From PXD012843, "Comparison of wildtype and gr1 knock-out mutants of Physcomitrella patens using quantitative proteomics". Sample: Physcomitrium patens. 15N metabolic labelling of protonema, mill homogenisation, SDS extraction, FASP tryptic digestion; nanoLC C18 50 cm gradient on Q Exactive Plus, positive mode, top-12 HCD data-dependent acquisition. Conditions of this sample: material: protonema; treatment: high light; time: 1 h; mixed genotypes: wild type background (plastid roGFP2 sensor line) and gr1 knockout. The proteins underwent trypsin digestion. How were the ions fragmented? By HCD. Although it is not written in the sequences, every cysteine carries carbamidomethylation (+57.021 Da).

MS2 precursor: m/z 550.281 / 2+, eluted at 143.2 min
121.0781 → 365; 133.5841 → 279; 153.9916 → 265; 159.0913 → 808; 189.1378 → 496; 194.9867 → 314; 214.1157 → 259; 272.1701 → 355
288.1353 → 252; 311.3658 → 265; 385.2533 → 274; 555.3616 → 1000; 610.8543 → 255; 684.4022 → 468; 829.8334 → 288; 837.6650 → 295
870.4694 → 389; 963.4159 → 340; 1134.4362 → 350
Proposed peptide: DNWEGILPR (prob. 99%)
Molecular formula: C49H74N14O15; Share of listed intensity explained: 45%; Order not shown by the fragments: D1-N2, G5-I6, P8-R9
Interpreted peaks: y2 at 272.17 | y3 at 385.25 | y5 at 555.36 | y6 at 684.40 | y7 at 870.47 | immonium W at 159.09